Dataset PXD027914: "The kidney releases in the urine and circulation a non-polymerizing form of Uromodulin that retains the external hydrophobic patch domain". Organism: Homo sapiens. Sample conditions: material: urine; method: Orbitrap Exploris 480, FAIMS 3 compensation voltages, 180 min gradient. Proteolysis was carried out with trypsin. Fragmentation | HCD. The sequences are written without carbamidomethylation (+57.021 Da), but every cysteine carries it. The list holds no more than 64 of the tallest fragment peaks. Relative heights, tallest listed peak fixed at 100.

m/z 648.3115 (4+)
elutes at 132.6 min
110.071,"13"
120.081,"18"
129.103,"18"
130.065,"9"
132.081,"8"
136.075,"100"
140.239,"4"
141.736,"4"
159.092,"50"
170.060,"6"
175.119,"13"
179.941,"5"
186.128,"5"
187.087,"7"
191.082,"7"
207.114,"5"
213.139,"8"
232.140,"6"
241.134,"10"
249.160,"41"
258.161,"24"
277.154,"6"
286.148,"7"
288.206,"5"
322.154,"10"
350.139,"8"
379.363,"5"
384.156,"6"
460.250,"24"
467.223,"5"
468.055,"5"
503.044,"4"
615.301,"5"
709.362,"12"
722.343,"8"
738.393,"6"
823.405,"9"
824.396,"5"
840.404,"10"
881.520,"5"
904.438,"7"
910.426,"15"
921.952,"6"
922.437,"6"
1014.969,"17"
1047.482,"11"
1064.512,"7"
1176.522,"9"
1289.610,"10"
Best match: LYWVDAYFDKIEHSTFDGLDR
Certainty: firm, 99%
Mass error: -0.3 ppm
Share of listed intensity explained: 64%
Protein's organism: Homo sapiens
Observed mass: 2589.217 Da
Order not fixed by the main ion series: L1-Y2, D5-Y7, F8-D9, F16-D17, G18-D20
Peak assignments:
110.071: Imm-H
120.081: Imm-F
136.075: Imm-Y
159.092: Imm-W
175.119: y1
249.160: a2
277.154: b2
460.250: y4
467.223: int(IEHS)
709.362: y12++
722.343: y6
823.405: y7
840.404: y14++
910.426: y8
1014.969: y17++
1047.482: y9
1064.512: y18++
1176.522: y10
1289.610: y11